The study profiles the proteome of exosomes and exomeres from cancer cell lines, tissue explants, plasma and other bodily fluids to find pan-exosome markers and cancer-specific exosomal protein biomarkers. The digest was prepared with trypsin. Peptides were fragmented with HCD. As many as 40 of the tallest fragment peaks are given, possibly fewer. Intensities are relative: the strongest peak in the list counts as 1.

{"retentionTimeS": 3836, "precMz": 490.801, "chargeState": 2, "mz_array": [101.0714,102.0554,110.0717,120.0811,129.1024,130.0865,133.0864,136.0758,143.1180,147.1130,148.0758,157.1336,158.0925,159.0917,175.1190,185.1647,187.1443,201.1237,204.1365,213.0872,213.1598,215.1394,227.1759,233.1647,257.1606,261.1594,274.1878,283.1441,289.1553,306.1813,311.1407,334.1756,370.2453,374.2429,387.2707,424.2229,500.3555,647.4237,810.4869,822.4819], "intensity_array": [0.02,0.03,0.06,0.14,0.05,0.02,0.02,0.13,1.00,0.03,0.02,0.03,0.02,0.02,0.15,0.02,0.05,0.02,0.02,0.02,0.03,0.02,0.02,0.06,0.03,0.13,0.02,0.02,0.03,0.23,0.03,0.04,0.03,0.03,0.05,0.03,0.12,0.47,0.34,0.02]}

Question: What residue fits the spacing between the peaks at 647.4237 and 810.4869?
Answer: A gap of 163.0632 fits tyrosine (Y), residue mass 163.0633.

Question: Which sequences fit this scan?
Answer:
  [+57.0215]-IYFLLVR (0.85)

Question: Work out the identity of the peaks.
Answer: {"120.0811": "imm F", "136.0758": "imm Y", "143.1180": "a1", "158.0925": "y1-NH3", "175.1190": "y1", "185.1647": "int. LV-CO", "213.1598": "int. LV", "227.1759": "int. LL", "233.1647": "int. FL-CO", "257.1606": "y2-NH3", "261.1594": "int. FL", "274.1878": "y2", "283.1441": "int. YF-CO", "306.1813": "a2", "311.1407": "int. YF", "334.1756": "b2", "370.2453": "y3-NH3", "374.2429": "int. FLL", "387.2707": "y3", "424.2229": "int. YFL", "500.3555": "y4", "647.4237": "y5", "810.4869": "y6"}